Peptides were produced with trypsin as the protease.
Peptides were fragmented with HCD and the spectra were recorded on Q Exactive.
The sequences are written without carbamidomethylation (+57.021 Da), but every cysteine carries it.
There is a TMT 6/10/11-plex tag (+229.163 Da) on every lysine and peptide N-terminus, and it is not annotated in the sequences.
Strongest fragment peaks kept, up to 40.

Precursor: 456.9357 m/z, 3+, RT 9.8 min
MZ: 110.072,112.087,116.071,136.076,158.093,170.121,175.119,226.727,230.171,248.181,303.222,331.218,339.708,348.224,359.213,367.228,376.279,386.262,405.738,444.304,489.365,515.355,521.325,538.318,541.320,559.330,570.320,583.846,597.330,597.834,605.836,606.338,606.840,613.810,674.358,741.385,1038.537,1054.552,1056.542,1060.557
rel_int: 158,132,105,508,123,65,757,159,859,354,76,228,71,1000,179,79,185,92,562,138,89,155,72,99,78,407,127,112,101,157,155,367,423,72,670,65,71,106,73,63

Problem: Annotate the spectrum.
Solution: [(175.12, "y1 +R"), (348.22, "y3^2+ +YK"), (405.74, "y4^2+ +D"), (331.22, "b1 +T"), (444.30, "b2 +L"), (559.33, "b3 +D"), (674.36, "b4 +D"), (158.09, "y1-NH3"), (515.36, "y2-NH3"), (339.71, "y3-NH3^2+"), (541.32, "b3-H2O"), (303.22, "a1"), (521.33, "internal YK"), (112.09, "imm. R-NH3"), (136.08, "imm. Y"), (230.17, "tag ion")]

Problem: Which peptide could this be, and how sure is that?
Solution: TLDDYKR, probability 90%

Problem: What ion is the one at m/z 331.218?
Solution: Assignment for m/z 331.218: b1, i.e. the first residue (T), charge 1+.